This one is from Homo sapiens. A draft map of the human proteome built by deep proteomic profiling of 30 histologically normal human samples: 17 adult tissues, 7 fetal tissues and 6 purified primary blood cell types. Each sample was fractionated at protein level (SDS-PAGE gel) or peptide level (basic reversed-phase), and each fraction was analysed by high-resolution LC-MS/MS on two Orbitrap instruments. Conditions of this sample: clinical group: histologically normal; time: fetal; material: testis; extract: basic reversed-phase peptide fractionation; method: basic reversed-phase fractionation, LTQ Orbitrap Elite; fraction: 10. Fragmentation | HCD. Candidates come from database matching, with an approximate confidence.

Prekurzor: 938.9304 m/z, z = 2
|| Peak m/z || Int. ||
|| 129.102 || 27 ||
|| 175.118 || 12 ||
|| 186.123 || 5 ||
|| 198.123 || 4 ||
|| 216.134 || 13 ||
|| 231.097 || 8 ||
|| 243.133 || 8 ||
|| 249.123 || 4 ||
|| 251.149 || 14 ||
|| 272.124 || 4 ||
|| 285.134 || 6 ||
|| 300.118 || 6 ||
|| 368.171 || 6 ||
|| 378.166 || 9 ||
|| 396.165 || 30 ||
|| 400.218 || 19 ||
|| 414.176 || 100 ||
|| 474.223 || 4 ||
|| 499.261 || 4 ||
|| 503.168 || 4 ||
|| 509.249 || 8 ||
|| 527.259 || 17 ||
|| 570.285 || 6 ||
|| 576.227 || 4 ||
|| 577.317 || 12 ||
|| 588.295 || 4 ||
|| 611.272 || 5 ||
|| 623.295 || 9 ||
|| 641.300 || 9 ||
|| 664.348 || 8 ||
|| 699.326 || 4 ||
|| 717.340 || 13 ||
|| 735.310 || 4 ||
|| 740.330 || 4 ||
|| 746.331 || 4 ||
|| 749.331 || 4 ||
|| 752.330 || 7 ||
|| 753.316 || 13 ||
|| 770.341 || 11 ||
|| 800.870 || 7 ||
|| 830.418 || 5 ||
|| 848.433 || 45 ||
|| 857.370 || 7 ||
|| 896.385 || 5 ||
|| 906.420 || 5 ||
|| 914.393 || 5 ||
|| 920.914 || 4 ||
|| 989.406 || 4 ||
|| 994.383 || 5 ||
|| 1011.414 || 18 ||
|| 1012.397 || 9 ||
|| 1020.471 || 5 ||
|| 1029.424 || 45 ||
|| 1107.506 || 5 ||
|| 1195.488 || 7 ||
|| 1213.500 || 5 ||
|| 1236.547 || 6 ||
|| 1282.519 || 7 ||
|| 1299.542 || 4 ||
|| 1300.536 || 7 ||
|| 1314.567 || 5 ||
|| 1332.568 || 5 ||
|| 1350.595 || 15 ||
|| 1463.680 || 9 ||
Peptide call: EFHLNESGDPSSKSTEI (confidence 99%)
Calculated monoisotopic mass: 1875.8487 Da | Precursor mass error: -1.3 ppm | Explained intensity: 79% | Protein: Protein SET (SET, Q01105) | Taxon: Homo sapiens | Neutral mass: 1875.846 Da | Order not shown by the fragments: E1-F2, P10-S11, K13-I17
Peak identities: 198.12 = int(SK-H2O) | 216.13 = int(SK) | 231.10 = int(TE) | 243.13 = y(2)-H2O | 249.12 = a(2) | 251.15 = int(HL) | 272.12 = int(PSS) | 285.13 = int(FH) | 300.12 = int(DPS) | 396.17 = b(3)-H2O | 400.22 = int(PSSK) | 414.18 = b(3) | 499.26 = a(4) | 509.25 = b(4)-H2O | 527.26 = b(4) | 577.32 = y(5) | 588.30 = int(PSSKST) | 623.30 = b(5)-H2O | 641.30 = b(5) | 664.35 = y(6) | 749.33 = b(14)-H2O²⁺ | 752.33 = b(6)-H2O | 753.32 = b(6)-NH3 | 770.34 = b(6) | 800.87 = y(15)²⁺ | 830.42 = y(8)-H2O | 848.43 = y(8) | 857.37 = b(7) | 896.39 = b(8)-H2O | 914.39 = b(8) | 1011.41 = b(9)-H2O | 1012.40 = b(9)-NH3 | 1020.47 = y(10) | 1029.42 = b(9) | 1107.51 = y(11) | 1195.49 = b(11)-H2O | 1213.50 = b(11) | 1236.55 = y(12) | 1282.52 = b(12)-H2O | 1300.54 = b(12) | 1332.57 = y(13)-H2O | 1350.60 = y(13) | 1463.68 = y(14)